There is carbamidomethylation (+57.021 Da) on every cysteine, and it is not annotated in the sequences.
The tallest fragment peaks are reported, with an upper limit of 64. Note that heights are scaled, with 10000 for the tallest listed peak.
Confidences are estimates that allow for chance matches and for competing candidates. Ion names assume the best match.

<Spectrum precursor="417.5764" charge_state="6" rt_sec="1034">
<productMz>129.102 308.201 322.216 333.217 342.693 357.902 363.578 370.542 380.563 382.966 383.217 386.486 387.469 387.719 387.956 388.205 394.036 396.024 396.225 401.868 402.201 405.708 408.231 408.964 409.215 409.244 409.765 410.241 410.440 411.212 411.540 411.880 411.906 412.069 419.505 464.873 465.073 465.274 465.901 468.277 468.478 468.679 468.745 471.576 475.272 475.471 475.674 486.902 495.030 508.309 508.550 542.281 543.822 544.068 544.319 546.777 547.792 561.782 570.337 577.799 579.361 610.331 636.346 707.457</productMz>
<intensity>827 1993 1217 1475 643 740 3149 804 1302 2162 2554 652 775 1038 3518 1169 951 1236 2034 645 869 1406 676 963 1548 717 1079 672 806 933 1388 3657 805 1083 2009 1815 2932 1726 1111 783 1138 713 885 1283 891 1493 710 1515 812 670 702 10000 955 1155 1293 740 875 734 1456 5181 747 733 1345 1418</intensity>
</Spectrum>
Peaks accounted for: [(409.244, "y(3)+ +VKY"), (508.309, "y(4)+ +V"), (363.578, "y(9)+++"), (396.225, "y(22)^6"), (471.576, "b(14)+++"), (405.708, "b(8)-NH3++")]
Proposed sequence: KAEAAAREAGKEAEKKKPVVVKY, about even

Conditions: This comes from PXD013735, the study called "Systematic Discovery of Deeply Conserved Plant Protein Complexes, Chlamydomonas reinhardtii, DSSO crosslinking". The sample was obtained from Chlamydomonas reinhardtii. Proteins were subjected to digestion with chymotrypsin. Precursors were fragmented using CID; instrument: Orbitrap Fusion Lumos.